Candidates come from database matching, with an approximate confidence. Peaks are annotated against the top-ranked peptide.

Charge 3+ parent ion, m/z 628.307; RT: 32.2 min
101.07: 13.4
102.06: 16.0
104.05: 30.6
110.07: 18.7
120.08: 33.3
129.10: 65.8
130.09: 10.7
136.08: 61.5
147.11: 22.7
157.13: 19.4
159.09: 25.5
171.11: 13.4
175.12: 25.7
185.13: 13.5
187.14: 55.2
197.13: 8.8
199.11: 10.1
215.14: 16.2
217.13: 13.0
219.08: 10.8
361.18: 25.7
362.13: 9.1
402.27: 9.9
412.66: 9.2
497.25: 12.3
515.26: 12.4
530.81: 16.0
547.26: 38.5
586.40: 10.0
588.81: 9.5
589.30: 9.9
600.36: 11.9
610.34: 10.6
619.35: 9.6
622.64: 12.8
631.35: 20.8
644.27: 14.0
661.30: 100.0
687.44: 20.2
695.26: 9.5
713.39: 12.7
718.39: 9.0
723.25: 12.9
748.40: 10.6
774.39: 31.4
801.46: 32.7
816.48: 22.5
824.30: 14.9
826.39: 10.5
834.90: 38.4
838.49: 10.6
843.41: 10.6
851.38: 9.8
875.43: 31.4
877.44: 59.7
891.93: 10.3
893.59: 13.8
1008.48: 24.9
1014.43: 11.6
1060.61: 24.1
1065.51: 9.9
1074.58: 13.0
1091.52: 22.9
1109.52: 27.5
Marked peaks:
175.12,y1+ +R
361.18,y3+ +GE
547.26,y4+ +W
661.30,y5+ +N
774.39,y6+ +I
875.43,y7+ +T
834.90,y13++
215.14,b2+ +TL
748.40,b6+
877.44,b7+ +E
1008.48,b8+ +M
1109.52,b9+ +T
644.27,y5-NH3+
826.39,y13-NH3++
197.13,b2-H2O+
1091.52,b9-H2O+
187.14,a2+
622.64,prec-NH3+++
515.26,internal TINW
102.06,immonium E
104.05,immonium M
120.08,immonium F
159.09,immonium W
Sequence: TLFRETEMTINWGER
Match probability: 99%
Also possible: none in contention
Modified residues: none
Chemical formula: C82H127N23O26S
Calculated monoisotopic mass: 1881.9043 Da
Explained intensity: 50%
Backbone bonds with an ion: 9 of 14
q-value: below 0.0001
Protein match: ABC transporter related (Amuc_0996, B2UQT9)
Position in protein: 15-29
Protein's organism: Akkermansia muciniphila
Neutral mass: 1881.899 Da

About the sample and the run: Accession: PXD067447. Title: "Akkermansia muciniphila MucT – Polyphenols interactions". The sample material stems from Akkermansia muciniphila ATCC BAA-835. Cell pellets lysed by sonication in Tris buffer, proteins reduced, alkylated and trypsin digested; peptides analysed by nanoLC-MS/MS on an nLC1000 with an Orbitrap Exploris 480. Conditions of this sample: strain: MucT (ATCC BAA-835); material: cells; medium: basal medium; treatment: vehicle control; time: 21 h. Enzyme used for proteolysis: trypsin. Which instrument and fragmentation? Orbitrap Exploris 480 and HCD.